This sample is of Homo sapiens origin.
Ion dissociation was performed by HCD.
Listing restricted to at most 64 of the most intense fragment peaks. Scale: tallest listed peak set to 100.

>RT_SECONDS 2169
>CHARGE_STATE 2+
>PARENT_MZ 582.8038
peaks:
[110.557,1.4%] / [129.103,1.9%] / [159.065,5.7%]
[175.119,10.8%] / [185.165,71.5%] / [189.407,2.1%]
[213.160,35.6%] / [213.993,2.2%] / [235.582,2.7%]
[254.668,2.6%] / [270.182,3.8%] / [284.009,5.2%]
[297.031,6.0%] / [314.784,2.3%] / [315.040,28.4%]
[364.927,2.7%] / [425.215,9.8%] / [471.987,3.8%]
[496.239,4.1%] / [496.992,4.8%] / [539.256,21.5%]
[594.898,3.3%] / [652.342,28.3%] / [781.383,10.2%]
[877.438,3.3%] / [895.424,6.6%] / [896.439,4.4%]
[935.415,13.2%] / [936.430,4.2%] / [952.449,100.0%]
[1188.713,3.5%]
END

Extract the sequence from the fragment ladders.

The precursor has m/z 582.8038 and charge 2+, which gives a neutral mass of 1163.593 Da.

Here is the y series, read from the C-terminus and starting from water plus a proton (19.018):
y1 175.119: +156.101 = R
y3 425.215: +250.096 = a gap, perhaps S + Y
y4 539.256: +114.041 = N
y5 652.342: +113.086 = L/I
y6 781.383: +129.041 = E
y7 895.424: +114.041 = N
y8 952.449: +57.025 = G
Last y ion to MH+: 212.15 = a gap, perhaps L/I + V

We read the b series from the N-terminus, starting from a proton (1.007):
b2 213.160: +212.153 = a gap, perhaps L/I + V
b3 270.182: +57.022 = G

Together the steps give [212.153]GNELN[250.096]R, with each open stretch written as its mass. Each L may be isoleucine.

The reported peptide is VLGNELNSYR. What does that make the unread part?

212.153 Da is VL, whose residues add up to 212.152.
250.096 Da is SY, whose residues add up to 250.095.
The whole peptide comes to 1163.593 Da, against 1163.593 measured.

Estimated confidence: very strong, 99%
Labelled peaks:
ion	m/z
y1	175.12
y3	425.22
y4	539.26
y5	652.34
y6	781.38
y7	895.42
y8	952.45
b2	213.16
b3	270.18
y8-NH3	935.42
b5-NH3	496.24
a2	185.17